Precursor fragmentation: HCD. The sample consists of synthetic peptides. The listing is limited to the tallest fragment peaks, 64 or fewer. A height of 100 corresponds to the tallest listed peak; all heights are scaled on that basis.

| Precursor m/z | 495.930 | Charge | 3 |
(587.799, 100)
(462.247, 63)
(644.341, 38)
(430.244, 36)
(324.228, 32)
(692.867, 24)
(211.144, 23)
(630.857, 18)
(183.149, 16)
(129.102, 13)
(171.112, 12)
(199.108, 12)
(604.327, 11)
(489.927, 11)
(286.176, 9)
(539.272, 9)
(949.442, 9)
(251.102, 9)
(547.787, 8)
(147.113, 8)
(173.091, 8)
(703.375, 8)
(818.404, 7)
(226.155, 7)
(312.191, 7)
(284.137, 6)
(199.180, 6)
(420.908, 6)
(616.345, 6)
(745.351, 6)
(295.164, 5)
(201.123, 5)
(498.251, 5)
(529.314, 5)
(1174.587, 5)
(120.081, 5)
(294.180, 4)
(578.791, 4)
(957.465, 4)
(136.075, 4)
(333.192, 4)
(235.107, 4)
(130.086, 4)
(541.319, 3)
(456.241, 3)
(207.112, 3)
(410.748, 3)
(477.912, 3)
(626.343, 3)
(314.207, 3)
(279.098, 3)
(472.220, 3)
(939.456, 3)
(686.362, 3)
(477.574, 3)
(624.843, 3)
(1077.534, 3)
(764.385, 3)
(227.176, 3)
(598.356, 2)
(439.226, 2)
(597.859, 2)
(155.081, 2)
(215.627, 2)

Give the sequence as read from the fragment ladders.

Precursor neutral mass is 1484.768 Da (m/z 495.930, charge state 3+).

The y series is read from the C-terminus and starts from water plus a proton (19.018):
y1 147.113: +128.095 = K
y2 333.192: +186.079 = W
y3 430.244: +97.052 = P
y4 529.314: +99.070 = V
y5 616.345: +87.031 = S
y6 703.375: +87.030 = S
y7 818.404: +115.029 = D
y8 949.442: +131.038 = M
y9 1077.534: +128.092 = K
y10 1174.587: +97.053 = P
The whole peptide (MH+) lies 311.19 above the last y ion, matching an unread stretch

Here is the b series, read from the N-terminus and starting from a proton (1.007):
b2 199.108: +198.101 = a gap that fits P + T (order open)
b3 312.191: +113.083 = L/I
b? 957.465: +645.274 = an unread stretch

Partial sequence: <198.101>LPKMDSSVPWK. L = Leu or Ile.

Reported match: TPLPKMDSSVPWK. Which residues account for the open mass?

- TP: calculated 198.100, observed 198.101
Peptide mass: 1484.770 Da (calculated).

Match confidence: near certain, 99%
Identified fragments: 147.113 y1; 333.192 y2; 430.244 y3; 215.627 y3^2+; 529.314 y4; 616.345 y5; 703.375 y6; 818.404 y7; 949.442 y8; 1077.534 y9; 539.272 y9^2+; 1174.587 y10; 587.799 y10^2+; 644.341 y11^2+; 692.867 y12^2+; 462.247 y12^3+; 199.108 b2; 312.191 b3; 957.465 b9; 129.102 y1-H2O; 130.086 y1-NH3; 207.112 y3-NH3^2+; 578.791 y10-H2O^2+; 294.180 b3-H2O; 939.456 b9-H2O; 171.112 a2; 489.927 precursor-H2O^3+; 183.149 int. PL-CO; 211.144 int. PL; 226.155 int. PK; 284.137 int. PW; 472.220 int. PKMD